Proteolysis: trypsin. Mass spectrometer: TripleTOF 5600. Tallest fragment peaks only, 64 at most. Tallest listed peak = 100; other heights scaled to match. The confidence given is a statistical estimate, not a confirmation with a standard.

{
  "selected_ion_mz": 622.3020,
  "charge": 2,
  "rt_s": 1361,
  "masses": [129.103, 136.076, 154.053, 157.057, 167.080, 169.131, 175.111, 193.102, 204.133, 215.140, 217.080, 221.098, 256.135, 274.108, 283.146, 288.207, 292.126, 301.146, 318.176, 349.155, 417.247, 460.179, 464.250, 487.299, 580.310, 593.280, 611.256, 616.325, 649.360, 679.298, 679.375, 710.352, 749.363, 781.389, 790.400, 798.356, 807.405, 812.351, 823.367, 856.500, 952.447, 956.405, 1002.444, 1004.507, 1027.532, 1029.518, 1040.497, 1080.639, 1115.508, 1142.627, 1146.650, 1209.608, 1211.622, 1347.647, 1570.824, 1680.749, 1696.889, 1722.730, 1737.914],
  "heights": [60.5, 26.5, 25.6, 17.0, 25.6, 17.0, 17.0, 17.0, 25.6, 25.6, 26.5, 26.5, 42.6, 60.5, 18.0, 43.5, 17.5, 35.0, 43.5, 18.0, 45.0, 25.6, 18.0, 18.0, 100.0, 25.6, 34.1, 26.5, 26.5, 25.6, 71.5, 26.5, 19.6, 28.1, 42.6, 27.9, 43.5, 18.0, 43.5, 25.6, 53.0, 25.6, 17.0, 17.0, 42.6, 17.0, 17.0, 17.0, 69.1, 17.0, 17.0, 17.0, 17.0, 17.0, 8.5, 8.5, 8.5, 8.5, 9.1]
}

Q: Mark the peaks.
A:
mz,ion
204.13,y2 +GK
318.18,y3 +N
417.25,y4 +V
580.31,y5 +Y
679.38,y6 +V
1027.53,y9 +GYQ
217.08,b2 +SE
274.11,b3 +G
129.10,y1-H2O
301.15,y3-NH3
790.40,y7-NH3
136.08,imm Y

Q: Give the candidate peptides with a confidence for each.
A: SEGYQVYVNGK
Probability: 99%
Other candidates: -

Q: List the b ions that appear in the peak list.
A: b2 and b3.